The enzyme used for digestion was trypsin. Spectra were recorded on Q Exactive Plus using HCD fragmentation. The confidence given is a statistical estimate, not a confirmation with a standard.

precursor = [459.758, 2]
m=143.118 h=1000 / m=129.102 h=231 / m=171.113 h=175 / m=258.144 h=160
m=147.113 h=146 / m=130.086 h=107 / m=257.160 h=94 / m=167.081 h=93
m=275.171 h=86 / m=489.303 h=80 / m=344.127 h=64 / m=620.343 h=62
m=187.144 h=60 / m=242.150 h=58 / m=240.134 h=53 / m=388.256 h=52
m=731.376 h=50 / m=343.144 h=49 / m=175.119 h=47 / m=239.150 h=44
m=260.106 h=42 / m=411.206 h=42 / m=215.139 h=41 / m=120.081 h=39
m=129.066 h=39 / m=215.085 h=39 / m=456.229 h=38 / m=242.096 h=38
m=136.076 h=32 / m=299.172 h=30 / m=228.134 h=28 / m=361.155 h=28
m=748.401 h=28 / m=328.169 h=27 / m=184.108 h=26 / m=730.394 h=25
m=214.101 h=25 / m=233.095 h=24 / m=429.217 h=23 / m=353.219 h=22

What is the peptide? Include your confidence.
1) AVQMTLQK, near certain, 99%

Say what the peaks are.
mz,ion
143.118,a(2)
129.102,y(1)-H2O
171.113,b(2)
258.144,y(2)-NH3
147.113,y(1)
130.086,y(1)-NH3
257.160,y(2)-H2O
275.171,y(2)
489.303,y(4)
620.343,y(5)
187.144,internal TL-CO
242.150,internal LQ
388.256,y(3)
731.376,y(6)-NH3
343.144,internal QMT-H2O
260.106,internal QM
215.139,internal TL
215.085,internal MT-H2O
299.172,b(3)
228.134,internal VQ
361.155,internal QMT
748.401,y(6)
730.394,y(6)-H2O
233.095,internal MT

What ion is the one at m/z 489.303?
What appears at m/z 489.303 is y(4), namely the last 4 residues (TLQK), charge 1+.

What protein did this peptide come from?
ATP synthase subunit beta (atpD, A0A5S4ENN3, Candidatus Accumulibacter), residues 366 to 373 (shared; other genes: 1).

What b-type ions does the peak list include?
b2 and b3.